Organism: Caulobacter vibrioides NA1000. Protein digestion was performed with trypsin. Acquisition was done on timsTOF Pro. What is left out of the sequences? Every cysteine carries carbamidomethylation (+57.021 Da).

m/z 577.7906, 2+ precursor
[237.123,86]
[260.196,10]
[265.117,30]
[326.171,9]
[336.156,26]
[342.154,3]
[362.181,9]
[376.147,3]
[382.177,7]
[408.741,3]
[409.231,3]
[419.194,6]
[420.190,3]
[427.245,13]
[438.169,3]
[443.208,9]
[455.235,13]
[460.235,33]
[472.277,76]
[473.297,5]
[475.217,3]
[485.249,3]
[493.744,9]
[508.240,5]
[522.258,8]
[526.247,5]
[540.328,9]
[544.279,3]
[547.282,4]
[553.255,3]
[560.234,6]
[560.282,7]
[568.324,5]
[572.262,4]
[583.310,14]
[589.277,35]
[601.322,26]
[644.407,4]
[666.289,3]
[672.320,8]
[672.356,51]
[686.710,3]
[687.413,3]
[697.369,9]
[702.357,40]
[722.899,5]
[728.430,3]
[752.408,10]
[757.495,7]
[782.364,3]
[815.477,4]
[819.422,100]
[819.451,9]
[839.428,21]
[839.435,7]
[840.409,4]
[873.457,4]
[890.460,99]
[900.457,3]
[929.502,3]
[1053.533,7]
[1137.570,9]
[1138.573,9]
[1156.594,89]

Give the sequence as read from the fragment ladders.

Neutral precursor mass: 1153.567 Da, from m/z 577.7906 at charge 2+.

y series, C-terminal residue first, counted from water plus a proton (19.018):
y2 260.196: +241.178 = a gap, perhaps K + L/I
y4 472.277: +212.081 = a gap, perhaps D + P
y5 601.322: +129.045 = E
y6 672.356: +71.034 = A
y7 819.422: +147.066 = F
y8 890.460: +71.038 = A
y9 1053.533: +163.073 = Y
Subtracting the last y ion from MH+: 101.04 = T

b series | from N-terminus | start H+ (1.007):
b2 265.117: +264.110 = a gap, perhaps T + Y
b3 336.156: +71.039 = A

Combined: TYAFAE[212.081 Da][241.178 Da]. These steps give only the mass of each gap.

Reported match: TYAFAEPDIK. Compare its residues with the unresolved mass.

212.081: PD, 212.080 by calculation
241.178: IK, 241.179 by calculation
Whole peptide: calculated 1153.566 Da, measured 1153.567.

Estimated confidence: 99%
Peak annotations: 819.422 (y7), 890.460 (y8), 237.123 (a2), 472.277 (y4), 672.356 (y6), 265.117 (b2), 601.322 (y5), 336.156 (b3), 583.310 (y5-H2O), 260.196 (y2), 326.171 (int PDI), 1053.533 (y9), 382.177 (int YAF), 419.194 (int AFAE)